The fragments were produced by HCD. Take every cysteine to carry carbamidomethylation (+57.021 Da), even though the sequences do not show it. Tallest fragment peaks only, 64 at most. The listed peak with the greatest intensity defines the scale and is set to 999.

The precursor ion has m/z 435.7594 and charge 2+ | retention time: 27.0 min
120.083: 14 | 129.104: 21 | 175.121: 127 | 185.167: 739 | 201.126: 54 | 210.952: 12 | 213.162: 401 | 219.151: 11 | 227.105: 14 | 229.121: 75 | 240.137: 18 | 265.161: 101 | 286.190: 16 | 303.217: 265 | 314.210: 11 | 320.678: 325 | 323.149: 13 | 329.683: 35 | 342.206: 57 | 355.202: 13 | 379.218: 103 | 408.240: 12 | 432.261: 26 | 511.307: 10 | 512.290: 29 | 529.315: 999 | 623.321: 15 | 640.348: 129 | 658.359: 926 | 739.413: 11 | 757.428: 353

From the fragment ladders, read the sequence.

The neutral mass of the precursor (m/z 435.7594, 2+) is 869.504 Da.

y series, read from the C-terminus, beginning at water plus a proton (19.018):
y1 175.121: +156.103 = R
y2 303.217: +128.096 = K
y3 432.261: +129.044 = E
y4 529.315: +97.054 = P
y5 658.359: +129.044 = E
y6 757.428: +99.069 = V
Final y -> MH+: 113.08 = L/I

b series, N-terminal residue first, counted from a proton (1.007):
b2 213.162: +212.155 = a gap (could be L/I + V, in either order)
b3 342.206: +129.044 = E

Spectrum assigned to IVEPEKR (calc. 869.497 Da). The ladders do not distinguish L from I.

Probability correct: 99%
Peak assignments: 529.32 y4 | 658.36 y5 | 185.17 a2 | 213.16 b2 | 757.43 y6 | 320.68 y5-H2O(2+) | 303.22 y2 | 640.35 y5-H2O | 175.12 y1 | 379.22 y6(2+) | 265.16 y4(2+) | 229.12 int. VE | 342.21 b3 | 201.13 int. VE-CO | 329.68 y5(2+) | 512.29 y4-NH3 | 432.26 y3 | 286.19 y2-NH3 | 227.11 int. EP | 355.20 int. PEK | 739.41 y6-H2O | 314.21 a3 | 511.31 y4-H2O